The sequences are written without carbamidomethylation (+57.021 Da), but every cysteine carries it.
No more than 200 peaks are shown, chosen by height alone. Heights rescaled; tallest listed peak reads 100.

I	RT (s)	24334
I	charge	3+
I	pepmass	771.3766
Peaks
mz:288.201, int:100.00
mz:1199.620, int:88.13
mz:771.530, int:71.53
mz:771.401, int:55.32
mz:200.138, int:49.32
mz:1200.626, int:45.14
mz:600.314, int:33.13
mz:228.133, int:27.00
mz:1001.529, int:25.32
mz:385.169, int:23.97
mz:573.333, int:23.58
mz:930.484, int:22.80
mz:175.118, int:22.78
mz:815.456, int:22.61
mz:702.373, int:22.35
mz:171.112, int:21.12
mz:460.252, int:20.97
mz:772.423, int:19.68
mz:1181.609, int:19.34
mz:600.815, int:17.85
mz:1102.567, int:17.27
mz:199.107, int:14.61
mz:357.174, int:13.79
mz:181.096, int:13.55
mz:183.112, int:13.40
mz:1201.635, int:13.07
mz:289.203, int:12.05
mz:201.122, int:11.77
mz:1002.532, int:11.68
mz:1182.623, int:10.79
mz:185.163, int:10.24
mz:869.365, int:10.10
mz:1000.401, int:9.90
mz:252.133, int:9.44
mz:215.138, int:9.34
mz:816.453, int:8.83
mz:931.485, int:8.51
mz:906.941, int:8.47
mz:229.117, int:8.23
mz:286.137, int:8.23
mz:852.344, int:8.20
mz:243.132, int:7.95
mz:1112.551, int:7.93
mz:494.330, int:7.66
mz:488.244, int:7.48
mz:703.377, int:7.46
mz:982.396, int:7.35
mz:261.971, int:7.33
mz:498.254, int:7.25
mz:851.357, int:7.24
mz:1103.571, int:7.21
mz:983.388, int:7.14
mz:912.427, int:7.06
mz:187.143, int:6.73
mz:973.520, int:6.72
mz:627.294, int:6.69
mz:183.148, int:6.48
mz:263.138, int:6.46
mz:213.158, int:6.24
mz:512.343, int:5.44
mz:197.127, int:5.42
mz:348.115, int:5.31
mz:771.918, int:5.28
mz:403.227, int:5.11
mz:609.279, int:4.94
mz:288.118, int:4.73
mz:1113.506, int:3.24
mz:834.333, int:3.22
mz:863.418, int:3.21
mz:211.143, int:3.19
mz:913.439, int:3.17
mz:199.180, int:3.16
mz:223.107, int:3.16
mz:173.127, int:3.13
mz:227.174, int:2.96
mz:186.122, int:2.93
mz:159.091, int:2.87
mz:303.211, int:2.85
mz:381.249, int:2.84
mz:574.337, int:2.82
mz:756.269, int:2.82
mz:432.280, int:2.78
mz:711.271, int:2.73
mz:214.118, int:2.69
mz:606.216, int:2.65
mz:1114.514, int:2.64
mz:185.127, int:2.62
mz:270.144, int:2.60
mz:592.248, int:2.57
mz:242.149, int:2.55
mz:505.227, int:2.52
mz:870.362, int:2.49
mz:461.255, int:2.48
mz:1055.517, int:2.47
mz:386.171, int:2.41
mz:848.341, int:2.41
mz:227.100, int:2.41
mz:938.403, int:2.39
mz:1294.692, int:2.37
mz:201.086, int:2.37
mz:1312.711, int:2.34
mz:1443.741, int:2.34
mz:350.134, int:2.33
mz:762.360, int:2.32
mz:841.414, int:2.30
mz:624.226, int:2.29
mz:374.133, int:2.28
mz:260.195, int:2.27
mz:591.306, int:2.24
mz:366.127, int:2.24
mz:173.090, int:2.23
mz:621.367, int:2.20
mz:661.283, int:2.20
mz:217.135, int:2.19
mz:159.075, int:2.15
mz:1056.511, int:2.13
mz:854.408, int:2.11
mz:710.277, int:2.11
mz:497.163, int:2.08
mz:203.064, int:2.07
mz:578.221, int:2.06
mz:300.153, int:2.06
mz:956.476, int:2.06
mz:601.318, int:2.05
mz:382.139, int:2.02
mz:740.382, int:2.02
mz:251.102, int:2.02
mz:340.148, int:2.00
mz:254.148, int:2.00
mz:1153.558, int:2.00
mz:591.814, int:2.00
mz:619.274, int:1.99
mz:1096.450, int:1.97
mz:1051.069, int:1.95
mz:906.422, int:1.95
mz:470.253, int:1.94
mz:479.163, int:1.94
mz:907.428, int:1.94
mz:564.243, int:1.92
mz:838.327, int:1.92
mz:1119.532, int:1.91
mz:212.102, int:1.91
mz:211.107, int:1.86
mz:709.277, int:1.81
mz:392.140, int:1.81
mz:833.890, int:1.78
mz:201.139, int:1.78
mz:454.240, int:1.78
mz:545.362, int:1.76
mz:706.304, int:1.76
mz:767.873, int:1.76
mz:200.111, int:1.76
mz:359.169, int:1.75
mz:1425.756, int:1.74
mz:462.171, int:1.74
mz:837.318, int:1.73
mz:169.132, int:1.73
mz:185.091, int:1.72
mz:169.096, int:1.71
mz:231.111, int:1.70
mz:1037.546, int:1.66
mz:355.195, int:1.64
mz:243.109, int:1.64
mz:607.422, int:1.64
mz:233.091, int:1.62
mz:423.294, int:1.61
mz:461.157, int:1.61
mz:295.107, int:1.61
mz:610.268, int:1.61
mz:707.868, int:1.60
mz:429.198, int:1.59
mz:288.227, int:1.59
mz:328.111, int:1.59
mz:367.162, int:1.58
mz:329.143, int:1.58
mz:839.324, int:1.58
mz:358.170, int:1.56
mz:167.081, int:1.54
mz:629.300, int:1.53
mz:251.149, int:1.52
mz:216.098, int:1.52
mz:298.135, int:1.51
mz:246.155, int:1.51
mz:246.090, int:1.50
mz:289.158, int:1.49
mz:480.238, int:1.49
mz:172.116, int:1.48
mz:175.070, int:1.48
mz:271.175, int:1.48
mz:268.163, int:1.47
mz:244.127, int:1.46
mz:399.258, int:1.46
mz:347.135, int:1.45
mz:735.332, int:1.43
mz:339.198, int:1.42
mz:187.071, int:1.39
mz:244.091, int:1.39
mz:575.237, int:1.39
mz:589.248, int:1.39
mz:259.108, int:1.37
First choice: NIEFDSYMIPTADLELGDLR
ID confidence: 0.99
Alternatives: none close
Modified residues: none | Elemental formula: C102H158N24O35S | Monoisotopic mass: 2311.1042 Da | Mass error: +1.6 ppm | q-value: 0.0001 | Residues the ladder does not order: N1-I2, F4-D5
Peak annotations: 159.075 -> internal-AD-28, 171.112 -> internal-LG, 172.116 -> internal-LG iso1, 173.090 -> internal-TA, 175.070 -> internal-DS-28, 175.118 -> y1, 181.096 -> internal-PT-18, 183.148 -> internal-IP-28, 187.071 -> internal-AD, 199.107 -> internal-PT, 200.111 -> internal-PT iso1, 200.138 -> a2, 201.122 -> internal-DL-28, 201.139 -> a2 iso1, 203.064 -> internal-DS, 211.107 -> b2-17, 211.143 -> internal-IP, 215.138 -> internal-IE-28, 223.107 -> internal-SY-28, 228.133 -> b2, 229.117 -> internal-DL, 233.091 -> internal-SY-18, 243.132 -> internal-IE, 251.102 -> internal-SY, 252.133 -> internal-PTA-18, 270.144 -> internal-PTA, 271.175 -> y2-17, 286.137 -> internal-LGD, 288.118 -> internal-TAD, 288.201 -> y2, 289.203 -> y2 iso1, 295.107 -> internal-YM, 300.153 -> internal-ADL, 340.148 -> b3-17, 348.115 -> internal-DSY-18, 350.134 -> internal-FDS, 357.174 -> b3, 366.127 -> internal-DSY, 374.133 -> internal-EFD-18, 382.139 -> internal-SYM, 385.169 -> internal-PTAD, 386.171 -> internal-PTAD iso1, 392.140 -> internal-EFD, 403.227 -> y3, 429.198 -> internal-ADLE, 460.252 -> y4, 461.255 -> y4 iso1, 498.254 -> internal-PTADL, 505.227 -> internal-IEFD, 573.333 -> y5, 574.337 -> y5 iso1, 591.306 -> y11-18^2, 600.314 -> y11^2, 600.815 -> y11^2 iso1, 601.318 -> y11^2 iso2, 619.274 -> b5, 627.294 -> internal-PTADLE, 702.373 -> y6, 703.377 -> y6 iso1, 706.304 -> b6, 815.456 -> y7, 816.453 -> y7 iso1, 851.357 -> b7-18, 852.344 -> b7-17, 869.365 -> b7, 870.362 -> b7 iso1, 930.484 -> y8, 931.485 -> y8 iso1, 982.396 -> b8-18, 1000.401 -> b8, 1001.529 -> y9, 1002.532 -> y9 iso1, 1096.450 -> b9-17, 1102.567 -> y10, 1103.571 -> y10 iso1, 1181.609 -> y11-18, 1199.620 -> y11, 1200.626 -> y11 iso1, 1201.635 -> y11 iso2, 1294.692 -> y12-18, 1312.711 -> y12, 1443.741 -> y13

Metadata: The sample was prepared from Trichoplax sp. H2. Recorded for this sample: material: whole animals. Proteolytic enzyme: trypsin. Mass spectrometer: Q Exactive. Fragmentation method: HCD.